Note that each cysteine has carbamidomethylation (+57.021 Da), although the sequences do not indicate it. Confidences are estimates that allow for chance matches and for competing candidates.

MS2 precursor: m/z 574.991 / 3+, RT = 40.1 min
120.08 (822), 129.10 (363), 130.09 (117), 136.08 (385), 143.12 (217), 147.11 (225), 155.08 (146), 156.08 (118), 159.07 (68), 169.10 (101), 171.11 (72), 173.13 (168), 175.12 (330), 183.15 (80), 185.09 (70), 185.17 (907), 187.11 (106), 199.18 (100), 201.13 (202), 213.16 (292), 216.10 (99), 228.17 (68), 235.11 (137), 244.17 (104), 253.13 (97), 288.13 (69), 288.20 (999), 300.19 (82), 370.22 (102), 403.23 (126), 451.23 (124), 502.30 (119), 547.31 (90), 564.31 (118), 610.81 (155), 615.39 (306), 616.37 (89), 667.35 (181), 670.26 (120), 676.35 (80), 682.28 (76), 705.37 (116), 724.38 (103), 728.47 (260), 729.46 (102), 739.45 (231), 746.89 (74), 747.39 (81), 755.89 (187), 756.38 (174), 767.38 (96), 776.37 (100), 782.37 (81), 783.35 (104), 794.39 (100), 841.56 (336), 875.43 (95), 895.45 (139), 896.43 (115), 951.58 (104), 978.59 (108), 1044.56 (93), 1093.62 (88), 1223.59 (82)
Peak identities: 175.12 is y1 +R, 288.20 is y2 +L, 403.23 is y3 +D, 502.30 is y4 +V, 615.39 is y5 +L, 728.47 is y6 +I, 841.56 is y7 +L, 978.59 is y8 +H, 1093.62 is y9 +N[Deamidated], 705.37 is y13^2, 755.89 is y14^2 +T, 213.16 is b2 +IV, 746.89 is y14-H2O^2, 747.39 is y14-NH3^2, 185.17 is a2, 216.10 is int TGG
Sequences that fit:
1. IVTGGSDN[Deamidated]HLILVDLR	0.90
Mods: deamidation on N8
Calculated monoisotopic mass: 1721.9312 Da
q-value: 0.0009
Source protein: Serine hydroxymethyltransferase, cytosolic (SHMT1, P34896)
Position in protein: 349-364
Taxon: Homo sapiens
Stretches of unproven order: I1-V2, G4-D7

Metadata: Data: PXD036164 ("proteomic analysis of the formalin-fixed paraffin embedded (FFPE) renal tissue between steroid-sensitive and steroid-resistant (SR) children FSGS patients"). The sample under study is from Homo sapiens. Proteins were cut into peptides with trypsin. Fragmentation: HCD; instrument: Q Exactive HF.